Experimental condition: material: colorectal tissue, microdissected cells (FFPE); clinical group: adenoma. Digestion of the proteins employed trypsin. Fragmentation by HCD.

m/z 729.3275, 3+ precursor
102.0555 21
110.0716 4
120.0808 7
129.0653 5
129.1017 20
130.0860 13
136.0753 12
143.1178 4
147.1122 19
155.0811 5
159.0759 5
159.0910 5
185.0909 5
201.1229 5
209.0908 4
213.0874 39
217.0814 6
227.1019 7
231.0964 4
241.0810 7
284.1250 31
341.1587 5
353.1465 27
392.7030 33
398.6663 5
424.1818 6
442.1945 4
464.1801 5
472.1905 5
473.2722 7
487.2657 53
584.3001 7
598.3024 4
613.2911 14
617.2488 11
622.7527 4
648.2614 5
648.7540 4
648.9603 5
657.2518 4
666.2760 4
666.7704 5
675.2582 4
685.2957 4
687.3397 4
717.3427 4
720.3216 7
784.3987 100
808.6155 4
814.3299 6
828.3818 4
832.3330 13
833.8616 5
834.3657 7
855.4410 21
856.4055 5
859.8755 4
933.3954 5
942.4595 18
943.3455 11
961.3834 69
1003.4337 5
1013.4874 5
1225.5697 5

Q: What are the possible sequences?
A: ESREN[+0.9840]GGTEPDASAPAEPGWK
Est. probability: 99%

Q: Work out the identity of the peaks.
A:
ion	m/z
y1	147.1122
y4	487.2657
y6	687.3397
y7	784.3987
y7^2	392.7030
y8	855.4410
y9	942.4595
y10	1013.4874
y12	1225.5697
y12^2	613.2911
b2	217.0814
b5	617.2488
b8	832.3330
b9	961.3834
b12^2	622.7527
b13^2	666.2760
y1-H2O	129.1017
y1-NH3	130.0860
y5-H2O	598.3024
y17-H2O^2	833.8616
y17-NH3^2	834.3657
b6-NH3	657.2518
b8-H2O	814.3299
b9-H2O^2	472.1905
a1	102.0555
int. PG	155.0811
int. GT	159.0759
int. PD-CO	185.0909
int. EP-H2O	209.0908
int. PD	213.0874
int. EP	227.1019
int. TE	231.0964
int. PDA	284.1250
int. PGW	341.1587
int. PDASA	442.1945
imm(W)	159.0910